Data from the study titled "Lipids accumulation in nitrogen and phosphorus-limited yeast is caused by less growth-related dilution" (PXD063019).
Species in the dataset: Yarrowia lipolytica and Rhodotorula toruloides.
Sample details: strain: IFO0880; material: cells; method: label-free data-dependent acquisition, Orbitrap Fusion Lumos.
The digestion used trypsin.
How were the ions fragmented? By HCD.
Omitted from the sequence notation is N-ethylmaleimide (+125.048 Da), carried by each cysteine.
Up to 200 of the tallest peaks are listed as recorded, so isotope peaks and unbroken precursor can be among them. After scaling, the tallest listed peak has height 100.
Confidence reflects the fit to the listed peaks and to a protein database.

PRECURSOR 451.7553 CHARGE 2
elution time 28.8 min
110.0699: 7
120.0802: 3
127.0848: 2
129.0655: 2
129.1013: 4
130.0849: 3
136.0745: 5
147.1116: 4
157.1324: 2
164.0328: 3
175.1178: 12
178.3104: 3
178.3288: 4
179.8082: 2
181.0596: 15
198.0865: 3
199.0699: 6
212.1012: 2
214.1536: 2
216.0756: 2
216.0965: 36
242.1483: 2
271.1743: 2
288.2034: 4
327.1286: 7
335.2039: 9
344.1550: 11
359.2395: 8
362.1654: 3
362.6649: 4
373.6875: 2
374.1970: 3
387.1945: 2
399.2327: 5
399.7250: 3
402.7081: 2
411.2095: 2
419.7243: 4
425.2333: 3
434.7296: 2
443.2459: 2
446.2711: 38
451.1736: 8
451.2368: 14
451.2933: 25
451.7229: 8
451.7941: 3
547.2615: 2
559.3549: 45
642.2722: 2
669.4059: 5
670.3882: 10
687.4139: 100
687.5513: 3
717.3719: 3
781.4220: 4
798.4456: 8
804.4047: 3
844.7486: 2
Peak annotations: 175.1178 [y1]; 198.0865 [b2-H2O]; 199.0699 [b2-NH3]; 214.1536 [internal QL-CO]; 216.0965 [b2]; 242.1483 [internal QL]; 271.1743 [y2-NH3]; 288.2034 [y2]; 327.1286 [b3-NH3]; 335.2039 [y6-H2O++]; 344.1550 [b3]; 359.2395 [y3]; 399.2327 [y7-H2O++]; 399.7250 [y7-NH3++]; 443.2459 [precursor-NH3++]; 446.2711 [y4]; 559.3549 [y5]; 669.4059 [y6-H2O]; 670.3882 [y6-NH3]; 687.4139 [y6]; 798.4456 [y7-NH3]
Rank 1: SQQLSALR, very strong
Modifications: none
Elemental formula: C37H67N13O13
Calculated monoisotopic mass: 901.4981 Da
Precursor mass error: -2.3 ppm
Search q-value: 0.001
Measured neutral mass: 901.496 Da
Residues the ladder does not order: S1-Q2